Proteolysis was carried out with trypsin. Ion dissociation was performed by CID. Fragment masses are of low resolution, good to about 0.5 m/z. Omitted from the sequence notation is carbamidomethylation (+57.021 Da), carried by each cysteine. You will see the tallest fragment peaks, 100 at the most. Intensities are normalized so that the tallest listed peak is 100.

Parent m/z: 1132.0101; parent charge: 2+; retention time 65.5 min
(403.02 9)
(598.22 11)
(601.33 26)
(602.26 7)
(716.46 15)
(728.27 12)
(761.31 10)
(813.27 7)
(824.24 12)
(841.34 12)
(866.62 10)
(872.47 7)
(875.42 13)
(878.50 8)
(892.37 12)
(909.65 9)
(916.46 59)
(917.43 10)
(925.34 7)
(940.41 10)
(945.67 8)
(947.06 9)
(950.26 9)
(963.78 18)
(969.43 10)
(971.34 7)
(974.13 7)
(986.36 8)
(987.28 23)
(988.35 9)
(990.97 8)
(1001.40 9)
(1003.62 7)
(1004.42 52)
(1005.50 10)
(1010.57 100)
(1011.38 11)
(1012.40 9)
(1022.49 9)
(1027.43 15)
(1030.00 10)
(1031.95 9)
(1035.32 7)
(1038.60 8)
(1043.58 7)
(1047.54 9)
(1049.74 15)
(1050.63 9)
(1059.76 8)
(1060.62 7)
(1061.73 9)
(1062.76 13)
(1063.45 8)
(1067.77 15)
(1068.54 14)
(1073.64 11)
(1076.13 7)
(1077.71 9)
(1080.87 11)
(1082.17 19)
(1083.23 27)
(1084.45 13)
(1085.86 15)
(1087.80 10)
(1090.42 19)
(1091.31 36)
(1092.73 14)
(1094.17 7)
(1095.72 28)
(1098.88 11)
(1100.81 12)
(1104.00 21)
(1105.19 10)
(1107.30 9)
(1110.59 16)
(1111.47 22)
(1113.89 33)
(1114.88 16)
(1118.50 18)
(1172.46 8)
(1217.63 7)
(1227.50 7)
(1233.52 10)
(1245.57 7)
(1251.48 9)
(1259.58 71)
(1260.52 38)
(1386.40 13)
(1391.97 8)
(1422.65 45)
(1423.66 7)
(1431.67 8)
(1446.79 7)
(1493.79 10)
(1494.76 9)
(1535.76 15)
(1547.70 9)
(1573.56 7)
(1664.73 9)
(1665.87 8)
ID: NEPEEELYMPDTVDVVGGNR (confidence 99%)
Chemical formula: C95H147N25O37S
Precursor error: -2.4 ppm
Share of listed intensity explained: 39%
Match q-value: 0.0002
Measured neutral mass: 2262.006 Da
Fragment ions:
601.33 y6
602.26 y6 isotope
716.46 y7
728.27 b6
813.27 a7
824.24 b7-NH3
841.34 b7
916.46 y9
917.43 y9 isotope
986.36 b8-H2O
1004.42 b8
1005.50 b8 isotope
1010.57 y18++
1110.59 y11-H2O
1118.50 b9-NH3
1259.58 y12
1260.52 y12 isotope
1422.65 y13
1423.66 y13 isotope
1535.76 y14
1547.70 b13
1664.73 y15
1665.87 y15 isotope